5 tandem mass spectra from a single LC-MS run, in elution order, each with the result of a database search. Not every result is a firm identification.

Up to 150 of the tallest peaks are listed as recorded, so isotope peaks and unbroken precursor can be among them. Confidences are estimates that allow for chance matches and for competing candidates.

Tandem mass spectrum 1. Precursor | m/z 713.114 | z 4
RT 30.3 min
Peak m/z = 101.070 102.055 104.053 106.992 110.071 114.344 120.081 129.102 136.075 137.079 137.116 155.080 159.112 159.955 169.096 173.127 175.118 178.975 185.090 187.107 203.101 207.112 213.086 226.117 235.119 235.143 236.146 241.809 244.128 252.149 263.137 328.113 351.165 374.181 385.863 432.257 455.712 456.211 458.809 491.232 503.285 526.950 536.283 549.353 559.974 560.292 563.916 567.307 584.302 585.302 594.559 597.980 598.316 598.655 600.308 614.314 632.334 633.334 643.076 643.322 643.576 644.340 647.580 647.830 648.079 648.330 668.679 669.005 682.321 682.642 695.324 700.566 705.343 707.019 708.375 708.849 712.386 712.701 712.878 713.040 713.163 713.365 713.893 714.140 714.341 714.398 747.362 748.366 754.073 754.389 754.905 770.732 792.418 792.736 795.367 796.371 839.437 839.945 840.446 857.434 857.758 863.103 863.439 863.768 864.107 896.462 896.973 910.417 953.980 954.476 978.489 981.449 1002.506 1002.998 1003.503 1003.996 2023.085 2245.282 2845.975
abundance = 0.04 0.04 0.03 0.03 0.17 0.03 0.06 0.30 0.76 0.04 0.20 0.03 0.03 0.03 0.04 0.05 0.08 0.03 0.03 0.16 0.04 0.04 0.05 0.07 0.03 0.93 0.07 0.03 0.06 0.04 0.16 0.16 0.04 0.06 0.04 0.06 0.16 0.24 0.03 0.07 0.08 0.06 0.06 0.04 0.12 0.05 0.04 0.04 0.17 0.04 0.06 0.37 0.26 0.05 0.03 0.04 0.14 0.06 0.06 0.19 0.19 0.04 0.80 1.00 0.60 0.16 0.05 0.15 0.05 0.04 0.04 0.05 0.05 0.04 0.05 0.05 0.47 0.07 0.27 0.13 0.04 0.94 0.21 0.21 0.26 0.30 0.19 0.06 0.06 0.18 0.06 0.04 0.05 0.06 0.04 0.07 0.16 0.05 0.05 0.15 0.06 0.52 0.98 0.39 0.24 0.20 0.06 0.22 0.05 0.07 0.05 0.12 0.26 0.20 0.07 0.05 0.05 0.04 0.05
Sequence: YVPDDKKPN[Deamidated]GRKVVGDVAYDEAKER - 0.99
Chemical formula: C124H197N35O42
Source protein: C-1-tetrahydrofolate synthase, cytoplasmic (MTHFD1, P11586)
Labelled peaks: 647.830 = y23++++ iso1, 863.439 = y23+++ iso1, 235.143 = a2, 647.580 = y23++++, 136.075 = Imm-Y, 648.079 = y23++++ iso2, 863.103 = y23+++, 863.768 = y23+++ iso2, 597.980 = y16+++, 598.316 = y16+++ iso1, 1002.506 = y18++, 864.107 = y23+++ iso3, 910.417 = y7, 896.462 = y16++, 747.362 = y6, 584.302 = int PDDKK, 263.137 = b2, 648.330 = y23++++ iso3, 455.712 = y7++, 328.113 = int PDD, 632.334 = y5, 981.449 = y8, 175.118 = y1, 503.285 = y4, 954.476 = y17++ iso1, 236.146 = a2 iso1, 491.232 = y8++, 374.181 = y6++, 754.073 = y20+++, 526.950 = y14+++, 633.334 = y5 iso1, 748.366 = y6 iso1, 432.257 = y3, 708.849 = parent-NH3++++, 668.679 = y18+++, 598.655 = y16+++ iso2, 953.980 = y17++, 792.418 = y21+++, 252.149 = y4++, 137.079 = Imm-Y iso1, 102.055 = Imm-E, 614.314 = y5-H2O, 585.302 = int PDDKK iso1, 351.165 = b6-NH3++

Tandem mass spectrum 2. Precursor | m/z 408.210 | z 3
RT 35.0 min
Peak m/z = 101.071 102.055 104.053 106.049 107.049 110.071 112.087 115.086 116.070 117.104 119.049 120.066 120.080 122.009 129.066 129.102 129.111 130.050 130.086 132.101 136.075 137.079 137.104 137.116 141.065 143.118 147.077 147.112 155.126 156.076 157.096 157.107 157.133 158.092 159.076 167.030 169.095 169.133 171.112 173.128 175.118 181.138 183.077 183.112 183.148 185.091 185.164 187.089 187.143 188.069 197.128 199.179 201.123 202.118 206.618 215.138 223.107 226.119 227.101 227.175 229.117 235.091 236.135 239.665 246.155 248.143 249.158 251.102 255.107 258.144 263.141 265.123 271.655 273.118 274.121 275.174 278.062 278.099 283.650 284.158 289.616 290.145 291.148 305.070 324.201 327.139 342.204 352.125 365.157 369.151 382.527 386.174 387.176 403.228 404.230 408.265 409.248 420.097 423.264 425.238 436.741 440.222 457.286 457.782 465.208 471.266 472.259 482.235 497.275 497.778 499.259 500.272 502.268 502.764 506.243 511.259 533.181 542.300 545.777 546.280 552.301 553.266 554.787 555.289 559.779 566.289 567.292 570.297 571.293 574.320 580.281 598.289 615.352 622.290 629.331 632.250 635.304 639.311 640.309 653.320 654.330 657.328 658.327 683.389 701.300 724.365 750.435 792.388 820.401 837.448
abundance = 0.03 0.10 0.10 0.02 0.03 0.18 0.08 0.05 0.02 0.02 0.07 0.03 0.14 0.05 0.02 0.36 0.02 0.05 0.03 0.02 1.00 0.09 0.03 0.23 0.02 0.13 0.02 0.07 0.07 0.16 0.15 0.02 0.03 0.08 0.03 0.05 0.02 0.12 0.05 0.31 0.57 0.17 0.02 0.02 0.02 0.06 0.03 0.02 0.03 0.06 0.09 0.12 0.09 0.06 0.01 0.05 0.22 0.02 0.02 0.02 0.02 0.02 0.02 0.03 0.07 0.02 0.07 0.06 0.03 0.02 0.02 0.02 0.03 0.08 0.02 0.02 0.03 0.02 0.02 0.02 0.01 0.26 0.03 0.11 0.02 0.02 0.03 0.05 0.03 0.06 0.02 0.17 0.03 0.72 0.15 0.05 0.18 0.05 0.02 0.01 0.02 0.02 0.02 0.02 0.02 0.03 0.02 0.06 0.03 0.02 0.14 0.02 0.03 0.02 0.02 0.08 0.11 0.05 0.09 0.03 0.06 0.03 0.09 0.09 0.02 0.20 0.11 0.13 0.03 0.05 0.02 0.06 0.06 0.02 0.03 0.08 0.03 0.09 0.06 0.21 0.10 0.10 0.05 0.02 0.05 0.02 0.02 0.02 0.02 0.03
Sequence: NDRLASYLDR - 0.99
Chemical formula: C51H83N17O18
Source protein: Keratin, type I cytoskeletal 18 (KRT18, P05783)
Labelled peaks: 136.075 = Imm-Y, 403.228 = y3, 175.118 = y1, 290.145 = y2, 223.107 = int SY-CO, 653.320 = y5, 566.289 = y4, 386.174 = b3, 404.230 = y3 iso1, 499.259 = b4, 570.297 = b5, 567.292 = y4 iso1, 657.328 = b6, 639.311 = b6-H2O, 201.123 = int LD-CO, 554.787 = y9++, 137.079 = Imm-Y iso1, 545.777 = y9-H2O++, 555.289 = y9++ iso1, 158.092 = y1-NH3, 112.087 = Imm-R-NH3, 273.118 = y2-NH3, 482.235 = b4-NH3, 640.309 = b6-H2O iso1, 202.118 = y3++, 369.151 = b3-NH3, 251.102 = int SY, 542.300 = a5, 658.327 = b6 iso1, 471.266 = a4, 546.280 = y9-H2O++ iso1, 629.331 = a6, 635.304 = y5-H2O, 291.148 = y2 iso1, 159.076 = int AS, 837.448 = y7, 553.266 = b5-NH3, 387.176 = b3 iso1, 497.275 = y8++, 497.778 = y8++ iso1, 157.107 = y1-H2O, 141.065 = int AS-H2O, 724.365 = y6, 229.117 = int LD, 129.111 = Imm-R, 274.121 = y2-NH3 iso1, 283.650 = y4++

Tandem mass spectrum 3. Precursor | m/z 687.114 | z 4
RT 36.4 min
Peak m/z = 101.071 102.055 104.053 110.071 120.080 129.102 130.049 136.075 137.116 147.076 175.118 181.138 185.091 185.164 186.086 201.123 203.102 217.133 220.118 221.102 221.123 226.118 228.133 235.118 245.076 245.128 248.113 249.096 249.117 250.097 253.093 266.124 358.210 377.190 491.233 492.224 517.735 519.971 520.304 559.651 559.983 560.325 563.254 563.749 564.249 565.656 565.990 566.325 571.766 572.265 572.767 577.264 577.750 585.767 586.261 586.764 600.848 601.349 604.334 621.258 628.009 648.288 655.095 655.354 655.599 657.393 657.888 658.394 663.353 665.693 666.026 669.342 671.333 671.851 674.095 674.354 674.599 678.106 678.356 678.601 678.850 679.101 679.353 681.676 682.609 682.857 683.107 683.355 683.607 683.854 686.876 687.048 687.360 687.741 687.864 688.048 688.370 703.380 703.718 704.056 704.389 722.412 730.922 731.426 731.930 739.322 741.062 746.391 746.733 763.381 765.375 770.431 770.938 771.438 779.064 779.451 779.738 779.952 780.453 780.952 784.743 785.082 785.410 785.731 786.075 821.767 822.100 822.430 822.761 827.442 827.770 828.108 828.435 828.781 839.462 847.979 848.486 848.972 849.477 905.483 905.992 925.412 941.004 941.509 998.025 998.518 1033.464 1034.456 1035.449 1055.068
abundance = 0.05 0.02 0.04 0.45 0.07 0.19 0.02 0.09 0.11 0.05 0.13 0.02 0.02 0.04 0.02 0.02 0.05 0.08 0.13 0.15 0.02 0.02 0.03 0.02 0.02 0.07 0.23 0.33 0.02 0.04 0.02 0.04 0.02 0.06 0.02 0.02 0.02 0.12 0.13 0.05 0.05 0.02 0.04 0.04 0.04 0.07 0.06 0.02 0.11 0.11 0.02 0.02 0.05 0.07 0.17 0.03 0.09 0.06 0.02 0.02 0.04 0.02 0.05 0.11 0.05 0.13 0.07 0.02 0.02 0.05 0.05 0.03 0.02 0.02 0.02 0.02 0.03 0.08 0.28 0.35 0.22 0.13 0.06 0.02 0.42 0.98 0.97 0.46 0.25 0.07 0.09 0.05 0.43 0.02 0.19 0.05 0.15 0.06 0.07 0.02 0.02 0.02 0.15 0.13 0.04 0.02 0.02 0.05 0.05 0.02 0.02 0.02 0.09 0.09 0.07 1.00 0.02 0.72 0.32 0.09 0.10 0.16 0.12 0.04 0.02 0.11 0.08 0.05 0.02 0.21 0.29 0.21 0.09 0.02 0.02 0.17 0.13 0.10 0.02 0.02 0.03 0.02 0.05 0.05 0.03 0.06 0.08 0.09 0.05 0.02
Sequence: QHKDELNADHPFIYIIRHNKTR - 0.99
Chemical formula: C122H189N39O34
Source protein: Serpin B5 (SERPINB5, P36952)
Labelled peaks: 779.451 = y12++, 682.857 = parent-NH3++++, 683.107 = parent-NH3++++ iso1, 779.952 = y12++ iso1, 683.355 = parent-NH3++++ iso2, 110.071 = Imm-H, 682.609 = parent-H2O++++, 249.096 = b2-NH3, 780.453 = y12++ iso2, 827.770 = y20+++ iso1, 683.607 = parent-NH3++++ iso3, 248.113 = b2-H2O, 827.442 = y20+++, 828.108 = y20+++ iso2, 586.261 = b10-NH3++, 847.979 = y13++, 785.082 = y19+++ iso1, 730.922 = y11++, 848.486 = y13++ iso1, 520.304 = y12+++ iso1, 657.393 = y10++, 731.426 = y11++ iso1, 175.118 = y1, 519.971 = y12+++, 785.410 = y19+++ iso2, 655.354 = y5, 784.743 = y19+++, 1034.456 = b9-NH3, 136.075 = Imm-Y, 600.848 = y9++, 770.938 = y12-NH3++, 780.952 = y12++ iso3, 771.438 = y12-NH3++ iso1, 217.133 = int PF-CO, 1033.464 = b9-H2O, 585.767 = b10-H2O++, 120.080 = Imm-F, 565.656 = y13+++, 245.128 = int PF, 703.718 = y17+++ iso1, 601.349 = y9++ iso1, 377.190 = b3-NH3, 703.380 = y17+++, 565.990 = y13+++ iso1, 941.509 = y15++ iso1, 746.391 = y18+++, 665.693 = y16+++, 746.733 = y18+++ iso1, 101.071 = a1, 655.095 = y21++++, 666.026 = y16+++ iso1, 941.004 = y15++, 266.124 = b2, 731.930 = y11++ iso2, 586.764 = b10-NH3++ iso1, 228.133 = int LN, 905.992 = y14++ iso1, 998.025 = y16++, 566.325 = y13+++ iso2, 235.118 = int HP, 102.055 = Imm-E, 245.076 = int DE, 905.483 = y14++, 839.462 = y13-NH3++, 249.117 = b2-H2O iso1, 492.224 = b4-NH3, 621.258 = b5-NH3, 704.056 = y17+++ iso2, 491.233 = b4-H2O, 770.431 = y12-H2O++, 722.412 = y11-NH3++, 704.389 = y17+++ iso3, 253.093 = int DH, 517.735 = b9-NH3++, 358.210 = int PFI, 186.086 = int NA

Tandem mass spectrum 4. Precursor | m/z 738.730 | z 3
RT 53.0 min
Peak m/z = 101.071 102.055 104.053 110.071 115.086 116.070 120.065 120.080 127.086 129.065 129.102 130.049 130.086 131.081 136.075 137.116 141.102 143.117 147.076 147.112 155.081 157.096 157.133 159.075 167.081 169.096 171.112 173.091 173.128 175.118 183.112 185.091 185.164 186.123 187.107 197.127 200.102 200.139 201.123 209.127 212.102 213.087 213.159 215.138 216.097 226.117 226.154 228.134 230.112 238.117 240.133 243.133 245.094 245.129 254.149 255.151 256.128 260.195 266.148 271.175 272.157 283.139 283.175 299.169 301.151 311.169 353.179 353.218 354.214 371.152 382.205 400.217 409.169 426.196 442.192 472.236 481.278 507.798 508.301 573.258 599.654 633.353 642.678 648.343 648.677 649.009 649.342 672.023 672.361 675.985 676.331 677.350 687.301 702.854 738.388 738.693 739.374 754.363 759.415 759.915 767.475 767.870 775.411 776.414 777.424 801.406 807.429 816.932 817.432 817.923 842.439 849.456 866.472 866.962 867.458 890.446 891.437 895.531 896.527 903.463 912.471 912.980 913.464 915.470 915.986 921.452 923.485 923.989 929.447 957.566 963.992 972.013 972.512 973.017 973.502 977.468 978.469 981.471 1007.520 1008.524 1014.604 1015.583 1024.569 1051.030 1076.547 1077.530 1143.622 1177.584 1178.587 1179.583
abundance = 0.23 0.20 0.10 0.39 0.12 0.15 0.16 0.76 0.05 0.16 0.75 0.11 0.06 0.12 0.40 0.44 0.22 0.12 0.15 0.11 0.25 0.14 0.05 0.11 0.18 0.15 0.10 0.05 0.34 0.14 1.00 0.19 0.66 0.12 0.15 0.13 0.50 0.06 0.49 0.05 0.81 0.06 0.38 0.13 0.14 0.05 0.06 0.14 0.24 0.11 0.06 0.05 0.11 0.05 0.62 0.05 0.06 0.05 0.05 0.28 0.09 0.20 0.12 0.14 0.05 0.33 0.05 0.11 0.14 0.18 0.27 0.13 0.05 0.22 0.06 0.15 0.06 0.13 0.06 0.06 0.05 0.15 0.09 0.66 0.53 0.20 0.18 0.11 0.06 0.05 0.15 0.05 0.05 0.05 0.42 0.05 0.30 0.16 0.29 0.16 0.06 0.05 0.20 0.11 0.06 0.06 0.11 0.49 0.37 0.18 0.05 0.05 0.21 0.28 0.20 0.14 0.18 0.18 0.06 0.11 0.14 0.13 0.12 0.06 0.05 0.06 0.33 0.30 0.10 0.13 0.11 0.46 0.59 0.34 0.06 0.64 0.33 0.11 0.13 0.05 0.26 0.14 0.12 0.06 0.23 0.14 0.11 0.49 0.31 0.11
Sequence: ISAPNVDFNLEGPKVKGSLGAT - 0.99
Chemical formula: C98H160N26O32
Source protein: Neuroblast differentiation-associated protein AHNAK (AHNAK, Q09666)
Labelled peaks: 183.112 = b2-H2O, 120.080 = Imm-F, 648.343 = y19+++, 254.149 = b3-H2O, 972.512 = y19++ iso1, 648.677 = y19+++ iso1, 201.123 = b2, 816.932 = y16++, 972.013 = y19++, 817.432 = y16++ iso1, 173.128 = a2, 973.017 = y19++ iso2, 311.169 = int PNV, 923.485 = y18++, 923.989 = y18++ iso1, 759.415 = y15++, 382.205 = int APNV, 1014.604 = y11, 230.112 = y3-H2O, 426.196 = int PNVD, 866.472 = y17++, 649.009 = y19+++ iso2, 283.139 = int APN, 102.055 = y1-H2O, 649.342 = y19+++ iso3, 759.915 = y15++ iso1, 120.065 = y1, 633.353 = y7, 507.798 = y11++, 1007.520 = y20++, 957.566 = y10, 283.175 = int GPK, 672.023 = y20+++, 1143.622 = y12, 238.117 = int SAP-H2O, 272.157 = b3, 1051.030 = y21++, 508.301 = y11++ iso1, 256.128 = int SAP, 672.361 = y20+++ iso1, 687.301 = int PNVDFN, 255.151 = b3-H2O iso1, 173.091 = y2-H2O

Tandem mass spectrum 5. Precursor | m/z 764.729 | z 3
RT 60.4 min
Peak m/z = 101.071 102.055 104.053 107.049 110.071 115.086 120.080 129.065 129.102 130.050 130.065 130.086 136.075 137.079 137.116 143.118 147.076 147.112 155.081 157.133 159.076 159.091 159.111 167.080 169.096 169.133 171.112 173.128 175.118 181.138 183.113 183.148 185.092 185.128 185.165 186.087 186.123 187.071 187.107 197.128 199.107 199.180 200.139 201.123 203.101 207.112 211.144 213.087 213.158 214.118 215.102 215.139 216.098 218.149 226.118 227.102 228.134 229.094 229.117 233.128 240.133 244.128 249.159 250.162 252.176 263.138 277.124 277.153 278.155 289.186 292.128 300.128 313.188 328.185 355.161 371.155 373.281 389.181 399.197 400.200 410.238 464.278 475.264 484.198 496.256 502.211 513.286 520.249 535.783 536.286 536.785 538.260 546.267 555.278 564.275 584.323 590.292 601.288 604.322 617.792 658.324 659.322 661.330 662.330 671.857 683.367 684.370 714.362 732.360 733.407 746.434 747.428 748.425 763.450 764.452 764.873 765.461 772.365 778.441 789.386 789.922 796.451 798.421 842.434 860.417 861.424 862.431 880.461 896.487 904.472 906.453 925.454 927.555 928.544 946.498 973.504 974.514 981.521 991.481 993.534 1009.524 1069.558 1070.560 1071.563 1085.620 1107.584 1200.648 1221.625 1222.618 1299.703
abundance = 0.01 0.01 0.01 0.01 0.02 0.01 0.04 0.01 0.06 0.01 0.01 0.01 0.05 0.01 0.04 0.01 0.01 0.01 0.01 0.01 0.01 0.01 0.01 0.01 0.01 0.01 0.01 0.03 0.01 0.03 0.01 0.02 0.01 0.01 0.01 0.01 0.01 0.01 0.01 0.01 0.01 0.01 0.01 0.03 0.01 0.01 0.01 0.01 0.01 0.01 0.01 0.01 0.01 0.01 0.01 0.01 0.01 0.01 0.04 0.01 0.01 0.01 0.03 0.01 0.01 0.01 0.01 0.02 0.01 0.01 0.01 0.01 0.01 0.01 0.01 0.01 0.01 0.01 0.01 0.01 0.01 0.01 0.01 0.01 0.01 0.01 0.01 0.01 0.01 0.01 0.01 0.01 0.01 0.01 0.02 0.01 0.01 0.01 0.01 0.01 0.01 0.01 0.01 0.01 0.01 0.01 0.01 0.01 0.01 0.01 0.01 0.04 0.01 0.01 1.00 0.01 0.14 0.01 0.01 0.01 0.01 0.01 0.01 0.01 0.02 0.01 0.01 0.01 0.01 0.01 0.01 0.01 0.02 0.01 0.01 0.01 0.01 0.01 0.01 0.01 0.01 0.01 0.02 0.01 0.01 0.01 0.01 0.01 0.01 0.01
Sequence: LYVDKNFINNPLAQADWAAK as its M+1 isotope - 0.60; alternatively LYVDKNFIN[Deamidated]NPLAQADWAAK - 0.15; alternatively LYVDKNFINN[Deamidated]PLAQADWAAK - 0.15
Source protein: Myosin-9 (MYH9, P35579)
Labelled peaks (first sequence): 129.102 = y1-H2O, 136.075 = Imm-Y, 120.080 = Imm-F, 249.159 = a2, 201.123 = y2-NH3, 860.417 = y8, 277.153 = b2, 1070.560 = y10, 101.071 = Imm-Q, 661.330 = y6, 159.091 = Imm-W, 861.424 = y8 iso1, 1071.563 = y10 iso1, 973.504 = y9, 536.286 = y10++ iso1, 535.783 = y10++, 200.139 = y2-H2O, 880.461 = b7, 147.112 = y1, 475.264 = y4, 789.386 = y7, 772.365 = y7-NH3, 218.149 = y2, 590.292 = y5, 993.534 = b8, 130.086 = y1-NH3, 289.186 = y3, 250.162 = a2 iso1, 974.514 = y9 iso1, 1221.625 = b10, 862.431 = y8 iso2, 662.330 = y6 iso1, 278.155 = b2 iso1, 1222.618 = b10 iso1, 410.238 = int PLAQ, 536.785 = y10++ iso2, 1107.584 = b9, 137.079 = Imm-Y iso1, 313.188 = int LAQ

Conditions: The sample comes from Homo sapiens. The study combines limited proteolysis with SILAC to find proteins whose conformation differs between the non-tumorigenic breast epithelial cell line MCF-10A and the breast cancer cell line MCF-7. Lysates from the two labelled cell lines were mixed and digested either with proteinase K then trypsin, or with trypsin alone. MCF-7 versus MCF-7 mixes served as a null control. Sample details: material: cell lysate; method: SILAC, Q Exactive; silac pair: MCF-10A vs MCF-7. MS2 fragmentation method: HCD.